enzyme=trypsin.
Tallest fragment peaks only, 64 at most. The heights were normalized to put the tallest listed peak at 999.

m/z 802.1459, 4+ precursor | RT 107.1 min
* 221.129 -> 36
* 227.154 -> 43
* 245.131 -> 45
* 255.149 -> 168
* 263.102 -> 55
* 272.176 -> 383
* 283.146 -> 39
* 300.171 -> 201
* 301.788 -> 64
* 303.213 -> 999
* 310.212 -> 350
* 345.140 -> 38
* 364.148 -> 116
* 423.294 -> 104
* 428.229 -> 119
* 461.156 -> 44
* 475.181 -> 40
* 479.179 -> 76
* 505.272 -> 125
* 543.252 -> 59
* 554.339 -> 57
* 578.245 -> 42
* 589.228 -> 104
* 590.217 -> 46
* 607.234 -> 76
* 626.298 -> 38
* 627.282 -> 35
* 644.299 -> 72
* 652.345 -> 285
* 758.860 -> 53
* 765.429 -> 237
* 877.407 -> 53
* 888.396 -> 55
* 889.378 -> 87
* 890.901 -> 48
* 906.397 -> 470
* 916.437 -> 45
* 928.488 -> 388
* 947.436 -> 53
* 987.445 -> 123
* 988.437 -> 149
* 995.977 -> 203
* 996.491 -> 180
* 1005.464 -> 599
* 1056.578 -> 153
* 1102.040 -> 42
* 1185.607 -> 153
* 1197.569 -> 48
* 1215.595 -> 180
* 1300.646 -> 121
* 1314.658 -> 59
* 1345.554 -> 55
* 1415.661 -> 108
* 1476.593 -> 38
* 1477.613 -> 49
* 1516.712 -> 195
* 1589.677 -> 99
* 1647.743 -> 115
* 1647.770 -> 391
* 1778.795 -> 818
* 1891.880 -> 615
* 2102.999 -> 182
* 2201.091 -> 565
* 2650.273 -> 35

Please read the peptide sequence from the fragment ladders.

With m/z 802.1459 and charge 4+, the precursor has a neutral mass of 3204.554 Da.

The y-ion series, read from the C-terminus, with a start of 19.018 (water plus a proton):
y2 303.213: +284.195 = a gap that may be K + R (this step gives no order)
y4 505.272: +202.059 = a gap that may be A + M, or D + S (this step gives no order)
y5 652.345: +147.073 = F
y6 765.429: +113.084 = L/I
y7 928.488: +163.059 = Y
y8 1056.578: +128.090 = K
y9 1185.607: +129.029 = E
y10 1300.646: +115.039 = D
y11 1415.661: +115.015 = D
y12 1516.712: +101.051 = T
y13 1647.770: +131.058 = M
y14 1778.795: +131.025 = M
y15 1891.880: +113.085 = L/I
y? 2201.091: +309.211 = residues not identified by this step
Interval from the last y ion to the full peptide (MH+): 1004.47 = residues not identified by this step

b-ion ladder, read starting at the N-terminus, from a single proton (1.007):
b2 300.171: +299.164 = a gap that may be L/I + W (this step gives no order)
b3 428.229: +128.058 = Q
b4 543.252: +115.023 = D
b5 644.299: +101.047 = T
b7 906.397: +262.098 = a gap that may be D + F, or M + M (this step gives no order)
b8 1005.464: +99.067 = V
b10 1215.595: +210.131 = a gap that may be L/I + P (this step gives no order)
b11 1314.658: +99.063 = V

Together the steps give (299.164 Da)QDT(262.098 Da)V(210.131 Da)VLMMTDDEKYLF(202.059 Da)(284.195 Da), with each open stretch written as its mass. Leu and Ile weigh the same, so both are written L.

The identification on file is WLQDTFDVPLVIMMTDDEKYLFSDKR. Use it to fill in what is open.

WL weighs 299.163, for the gap of 299.164.
FD weighs 262.095, for the gap of 262.098.
PL weighs 210.137, for the gap of 210.131.
SD weighs 202.059, for the gap of 202.059.
KR weighs 284.196, for the gap of 284.195.
Peptide mass: 3204.551 Da (calculated).

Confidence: 99%
Peak annotations:
m/z 245.131: IM internal
m/z 263.102: FD internal
m/z 272.176: a2
m/z 300.171: b2
m/z 303.213: y2
m/z 310.212: VPL internal
m/z 345.140: QDT internal
m/z 364.148: DTF internal
m/z 423.294: PLVI internal
m/z 428.229: b3
m/z 505.272: y4
m/z 543.252: b4
m/z 626.298: b5-H2O
m/z 627.282: b5-NH3
m/z 644.299: b5
m/z 652.345: y5
m/z 758.860: y12(2+)
m/z 765.429: y6
m/z 888.396: b7-H2O
m/z 889.378: b7-NH3
m/z 906.397: b7
m/z 928.488: y7
m/z 987.445: b8-H2O
m/z 988.437: b8-NH3
m/z 995.977: y16(2+)
m/z 1005.464: b8
m/z 1056.578: y8
m/z 1185.607: y9
m/z 1197.569: b10-H2O
m/z 1215.595: b10
m/z 1300.646: y10
m/z 1314.658: b11
m/z 1415.661: y11
m/z 1516.712: y12
m/z 1647.770: y13
m/z 1778.795: y14
m/z 1891.880: y15
m/z 2201.091: y18